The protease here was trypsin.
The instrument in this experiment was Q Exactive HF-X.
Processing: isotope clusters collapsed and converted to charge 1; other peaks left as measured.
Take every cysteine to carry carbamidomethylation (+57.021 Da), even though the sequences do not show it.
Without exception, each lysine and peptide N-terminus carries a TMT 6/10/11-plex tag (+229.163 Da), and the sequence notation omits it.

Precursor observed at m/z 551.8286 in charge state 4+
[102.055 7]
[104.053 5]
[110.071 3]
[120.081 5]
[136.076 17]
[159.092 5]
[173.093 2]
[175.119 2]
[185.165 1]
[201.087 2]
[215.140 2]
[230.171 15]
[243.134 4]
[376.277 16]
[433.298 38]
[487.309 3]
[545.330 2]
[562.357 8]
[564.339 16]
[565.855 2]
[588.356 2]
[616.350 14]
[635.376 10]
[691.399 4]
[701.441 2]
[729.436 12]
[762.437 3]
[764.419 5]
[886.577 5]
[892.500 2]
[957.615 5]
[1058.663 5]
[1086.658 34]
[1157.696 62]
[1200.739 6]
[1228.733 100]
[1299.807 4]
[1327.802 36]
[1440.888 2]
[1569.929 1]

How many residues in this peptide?
Length: 15 residues.

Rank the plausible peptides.
KIGEAEAAVIEAMGK
Match confidence: confident, 99%
Other possibilities: none

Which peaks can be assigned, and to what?
immonium E	102.055
immonium M	104.053
int. EA-CO	173.093
int. EA	201.087
int. IE-CO	215.140
cleaved tag	230.171
int. IE	243.134
y1	376.277
y2	433.298
y3	564.339
y4	635.376
y5	764.419
b4	886.577
b5	957.615
a6	1058.663
b6	1086.658
b7	1157.696
a8	1200.739
b8	1228.733
a9	1299.807
b9	1327.802
b10	1440.888
b11	1569.929